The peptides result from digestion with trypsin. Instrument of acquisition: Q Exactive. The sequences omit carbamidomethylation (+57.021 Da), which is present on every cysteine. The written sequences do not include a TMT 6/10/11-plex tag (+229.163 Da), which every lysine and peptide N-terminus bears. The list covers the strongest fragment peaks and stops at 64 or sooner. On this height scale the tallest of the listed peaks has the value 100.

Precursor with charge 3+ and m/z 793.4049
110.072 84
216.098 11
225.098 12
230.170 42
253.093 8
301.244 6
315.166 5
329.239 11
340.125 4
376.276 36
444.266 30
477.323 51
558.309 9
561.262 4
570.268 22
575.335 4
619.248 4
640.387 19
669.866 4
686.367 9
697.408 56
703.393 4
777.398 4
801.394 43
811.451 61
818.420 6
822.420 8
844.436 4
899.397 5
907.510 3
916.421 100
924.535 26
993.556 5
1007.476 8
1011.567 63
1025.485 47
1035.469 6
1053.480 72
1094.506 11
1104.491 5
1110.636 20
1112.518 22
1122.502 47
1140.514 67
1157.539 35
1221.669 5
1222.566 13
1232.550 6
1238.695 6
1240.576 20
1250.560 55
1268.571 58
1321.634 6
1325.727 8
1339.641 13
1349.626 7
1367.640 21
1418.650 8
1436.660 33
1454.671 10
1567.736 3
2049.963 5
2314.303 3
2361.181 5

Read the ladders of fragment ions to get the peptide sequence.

A precursor at m/z 793.4049 with charge 3+ means a neutral mass of 2377.193 Da.

y-ion ladder, read starting at the C-terminus, from H2O plus a proton (19.018):
y1 376.276: +357.258 = K(+229.16)
y2 477.323: +101.047 = T
y3 640.387: +163.064 = Y
y4 697.408: +57.021 = G
y5 811.451: +114.043 = N
y6 924.535: +113.084 = L/I
y7 1011.567: +87.032 = S
y8 1110.636: +99.069 = V
y9 1238.695: +128.059 = Q
y10 1325.727: +87.032 = S
y ion 2049.963: +724.236 = a gap (residues unknown)
MH+ exceeds the last y ion by 328.24, corresponding to V with the terminal +229.16

b ions, from the N-terminus, starting at a proton (1.007):
b1 329.239: +328.232 = V with the terminal +229.16
b2 444.266: +115.027 = D
b3 558.309: +114.043 = N
b4 686.367: +128.058 = Q
b5 801.394: +115.027 = D
b6 916.421: +115.027 = D
b7 1053.480: +137.059 = H
b8 1140.514: +87.034 = S
b9 1268.571: +128.057 = Q
b10 1367.640: +99.069 = V
b11 1454.671: +87.031 = S

Sequence matched: VDNQDDHSQVSLNGYTK (theoretical mass 2377.192 Da). The masses do not tell L from I, so that choice is not read from the ladders.

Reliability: 0.99
Marked peaks: 916.42 = b6, 110.07 = H immonium, 1053.48 = b7, 1140.51 = b8, 1011.57 = y7, 811.45 = y5, 1268.57 = b9, 697.41 = y4, 1250.56 = b9-H2O, 477.32 = y2, 1122.50 = b8-H2O, 1025.49 = y16^2+, 801.39 = b5, 230.17 = cleaved tag, 376.28 = y1, 1436.66 = b11-H2O, 444.27 = b2, 924.54 = y6, 1112.52 = a8, 1367.64 = b10, 1110.64 = y8, 1240.58 = a9, 640.39 = y3, 1339.64 = a10, 225.10 = int(HS), 329.24 = b1, 216.10 = int(SQ), 1454.67 = b11, 686.37 = b4, 558.31 = b3, 253.09 = int(DH), 1325.73 = y10, 1349.63 = b10-H2O, 1035.47 = b7-H2O, 1238.70 = y9, 301.24 = a1, 993.56 = y7-H2O, 1221.67 = y9-NH3, 899.40 = b6-NH3, 2049.96 = y16, 315.17 = int(SQV), 340.13 = int(DHS), 907.51 = y6-NH3